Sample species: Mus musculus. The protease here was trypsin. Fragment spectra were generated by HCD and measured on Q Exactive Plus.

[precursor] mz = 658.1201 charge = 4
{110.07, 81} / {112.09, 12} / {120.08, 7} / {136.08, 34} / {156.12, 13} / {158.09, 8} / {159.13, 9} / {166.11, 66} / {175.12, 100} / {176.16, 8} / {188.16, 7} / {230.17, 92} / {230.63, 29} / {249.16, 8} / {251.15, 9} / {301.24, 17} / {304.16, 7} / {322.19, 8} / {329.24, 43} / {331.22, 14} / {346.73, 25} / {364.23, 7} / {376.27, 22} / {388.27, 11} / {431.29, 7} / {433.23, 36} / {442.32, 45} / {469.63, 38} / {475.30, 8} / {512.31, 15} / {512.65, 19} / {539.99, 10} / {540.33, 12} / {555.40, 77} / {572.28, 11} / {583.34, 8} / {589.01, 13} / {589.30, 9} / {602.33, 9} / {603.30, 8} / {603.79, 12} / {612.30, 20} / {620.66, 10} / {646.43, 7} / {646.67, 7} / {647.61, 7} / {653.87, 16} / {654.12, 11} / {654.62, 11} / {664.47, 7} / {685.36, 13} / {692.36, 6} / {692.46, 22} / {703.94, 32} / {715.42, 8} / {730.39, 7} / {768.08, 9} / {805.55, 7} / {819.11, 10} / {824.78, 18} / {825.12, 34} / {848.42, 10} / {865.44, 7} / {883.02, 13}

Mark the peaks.
110.07 is Imm-H; 112.09 is Imm-R-NH3; 136.08 is Imm-Y; 158.09 is y1-NH3; 166.11 is y2++; 175.12 is y1; 230.17 is cleaved tag; 230.63 is y3++; 251.15 is int(LH); 301.24 is a1; 329.24 is b1; 331.22 is y2; 346.73 is b4++; 364.23 is int(ILH); 388.27 is b6+++; 431.29 is b7+++; 433.23 is y6++; 442.32 is b2; 469.63 is b8+++; 512.31 is b9+++; 512.65 is b9+++ 13C; 555.40 is b3; 572.28 is y4-NH3; 589.01 is b11+++; 589.30 is y4; 602.33 is int(K[+229.1629]ED); 603.30 is y9-H2O++; 603.79 is y9-NH3++; 612.30 is y9++; 646.43 is b7++; 646.67 is y13+++; 653.87 is parent-NH3++++; 654.12 is parent-NH3++++ 13C; 664.47 is a4; 685.36 is y5-NH3; 692.36 is y14+++; 692.46 is b4; 703.94 is b8++; 715.42 is int(LK[+229.1629]ED); 730.39 is int(K[+229.1629]EDQ); 805.55 is b5; 819.11 is b16+++; 848.42 is y6-NH3; 865.44 is y6; 883.02 is b11++

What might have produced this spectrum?
[+229.1629]-VILHLK[+229.1629]EDQTEYLEERR
Confidence: near certain

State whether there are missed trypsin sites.
2 in total, after K6 and R16.

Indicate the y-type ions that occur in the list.
y1, y2, y3, y4, y6, y9, y13 and y14.